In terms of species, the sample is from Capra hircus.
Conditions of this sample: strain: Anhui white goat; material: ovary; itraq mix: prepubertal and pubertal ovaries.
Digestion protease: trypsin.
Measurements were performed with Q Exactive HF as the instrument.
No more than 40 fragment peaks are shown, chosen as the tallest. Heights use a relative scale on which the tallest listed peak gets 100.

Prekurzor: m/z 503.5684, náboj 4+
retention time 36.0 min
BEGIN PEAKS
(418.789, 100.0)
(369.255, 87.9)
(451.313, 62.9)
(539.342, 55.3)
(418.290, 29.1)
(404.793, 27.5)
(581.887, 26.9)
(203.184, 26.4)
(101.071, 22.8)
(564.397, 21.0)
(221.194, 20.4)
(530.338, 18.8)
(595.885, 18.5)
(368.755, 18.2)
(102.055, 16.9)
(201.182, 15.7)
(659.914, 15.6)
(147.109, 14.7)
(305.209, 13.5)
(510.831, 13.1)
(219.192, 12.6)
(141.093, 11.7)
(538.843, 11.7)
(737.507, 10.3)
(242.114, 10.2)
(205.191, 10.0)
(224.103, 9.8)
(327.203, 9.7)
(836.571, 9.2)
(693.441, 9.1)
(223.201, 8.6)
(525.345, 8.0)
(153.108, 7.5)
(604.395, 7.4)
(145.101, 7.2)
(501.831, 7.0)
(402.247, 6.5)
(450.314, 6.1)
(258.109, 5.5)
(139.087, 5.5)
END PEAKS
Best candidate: (+304.21)-K(+304.21)VPSGLQELK(+304.21)
Certainty: confident
Other possibilities: none in contention
PTMs: an iTRAQ 8-plex tag on the N-terminus, an iTRAQ 8-plex tag on K1 and an iTRAQ 8-plex tag on K10
Formula: C70[13C]21H159N22[15N]3O24
Calculated monoisotopic mass: 2010.2605 Da
Mass error: -8.0 ppm
Explained intensity: 61%
Bond coverage: 8 of 9
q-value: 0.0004
Measured neutral mass: 2010.244 Da
Peak identities:
* 101.071 = immonium Q
* 102.055 = immonium E
* 305.209 = whole tag
* 369.255 = b1^2
* 402.247 = y4-18^2
* 418.789 = b2^2
* 451.313 = y1
* 501.831 = b4-18^2
* 510.831 = b4^2
* 530.338 = b5-18^2
* 539.342 = b5^2
* 564.397 = y2
* 595.885 = b6^2
* 659.914 = b7^2
* 693.441 = y3
* 737.507 = b1
* 836.571 = b2